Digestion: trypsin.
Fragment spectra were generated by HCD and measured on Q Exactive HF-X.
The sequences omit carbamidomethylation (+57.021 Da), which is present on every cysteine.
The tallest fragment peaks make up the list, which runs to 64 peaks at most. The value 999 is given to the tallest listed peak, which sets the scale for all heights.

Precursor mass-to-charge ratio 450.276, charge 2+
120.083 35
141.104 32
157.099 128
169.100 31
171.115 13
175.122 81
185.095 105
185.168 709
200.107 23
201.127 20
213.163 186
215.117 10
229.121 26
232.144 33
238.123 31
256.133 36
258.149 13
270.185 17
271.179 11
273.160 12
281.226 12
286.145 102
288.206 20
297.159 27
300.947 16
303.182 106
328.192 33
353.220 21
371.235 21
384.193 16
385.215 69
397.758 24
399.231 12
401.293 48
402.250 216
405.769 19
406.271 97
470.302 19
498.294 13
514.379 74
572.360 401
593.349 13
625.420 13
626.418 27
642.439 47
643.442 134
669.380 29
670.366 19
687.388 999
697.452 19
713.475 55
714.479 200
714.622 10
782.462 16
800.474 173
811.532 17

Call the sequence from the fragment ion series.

The precursor sits at m/z 450.276 with charge 2+, so the neutral mass is 898.537 Da.

In the y series, reading runs from the C-terminus and begins at water plus a proton (19.018):
y1 175.122: +156.104 = R
y2 232.144: +57.022 = G
y3 303.182: +71.038 = A
y4 402.250: +99.068 = V
y6 572.360: +170.110 = a gap, perhaps A + V, or G + L/I
y7 687.388: +115.028 = D
y8 800.474: +113.086 = L/I
MH+ exceeds the last y ion by 99.07, corresponding to V

b-ion series, N-terminus onward, starting at 1.007 (a proton):
b2 213.163: +212.156 = a gap, perhaps L/I + V
b3 328.192: +115.029 = D
b4 385.215: +57.023 = G
b5 498.294: +113.079 = L/I

The spectrum is assigned to VLDGLVAGR, calculated mass 898.524 Da. Telling L from I takes more than these masses.

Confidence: confident, 99%
Fragment assignments: {"int GL": 171.115, "y1": 175.122, "a2": 185.168, "int LD-CO": 201.127, "b2": 213.163, "y2-NH3": 215.117, "int LD": 229.121, "y2": 232.144, "int GLV": 270.185, "int LDG": 286.145, "y3": 303.182, "b3": 328.192, "b4": 385.215, "int LDGL": 399.231, "y4": 402.250, "a5": 470.302, "b5": 498.294, "y6": 572.360, "y7-H2O": 669.380, "y7-NH3": 670.366, "y7": 687.388, "y8-H2O": 782.462, "y8": 800.474}
Probable co-eluting peptide: SPAQIILR/2 at m/z 449.29, with b2 185.095, b3 256.133, y2 288.206, b4 384.193, y3 401.293, y4 514.379, y5 642.439, y6 713.475